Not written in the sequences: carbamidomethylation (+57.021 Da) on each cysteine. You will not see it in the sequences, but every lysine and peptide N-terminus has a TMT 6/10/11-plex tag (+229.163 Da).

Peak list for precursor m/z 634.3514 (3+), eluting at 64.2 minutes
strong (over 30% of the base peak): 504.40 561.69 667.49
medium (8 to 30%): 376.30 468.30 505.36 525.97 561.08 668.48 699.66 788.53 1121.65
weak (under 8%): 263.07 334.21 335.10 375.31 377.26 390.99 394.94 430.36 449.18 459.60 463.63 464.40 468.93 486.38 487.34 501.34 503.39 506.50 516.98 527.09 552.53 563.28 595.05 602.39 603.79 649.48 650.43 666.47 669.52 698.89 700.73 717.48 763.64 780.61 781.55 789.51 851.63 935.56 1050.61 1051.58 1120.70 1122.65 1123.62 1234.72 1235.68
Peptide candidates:
* TVATDAFDALYQK (99%)
Error: -1.3 ppm; Bond coverage: 10 of 12; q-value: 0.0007; Source protein: Dihydrolipoamide acetyltransferase component of pyruvate dehydrogenase complex (PECAL_2P17970, A0A8J2SBT1); Position in protein: 357-369; Observed mass: 1900.032 Da; Order not shown by the fragments: T1-V2, T4-D5
Peak annotations: b(9)++ 561.69, y(2)+ 504.40, y(3)+ 667.49, b(11)++ 699.66, y(1)+ 376.30, b(8)++ 525.97, b(7)++ 468.30, y(3)+ iso1 668.48, b(6)+ 788.53, b(9)+ 1121.65, y(2)+ iso1 505.36, y(3)++ 334.21, b(6)++ 394.94, b(9)+ iso1 1122.65, b(8)-H2O++ 516.98, y(4)+ 780.61, y(1)+ iso1 377.26, b(10)+ 1234.72, y(2)-NH3+ 487.34, b(6)+ iso1 789.51, b(10)+ iso1 1235.68, b(5)+ 717.48, b(8)+ 1050.61, b(3)+ 501.34, b(9)-H2O++ 552.53, y(3)-H2O+ 649.48, b(2)+ 430.36, b(8)+ iso1 1051.58, b(7)+ 935.56, y(4)+ iso1 781.55

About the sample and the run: Sample source (organism): Pelagomonas calceolata. The sample was digested using trypsin. Fragmentation was carried out by CID, with LTQ Orbitrap Velos as the instrument. Low-resolution MS/MS; allow 0.5 m/z on fragment masses.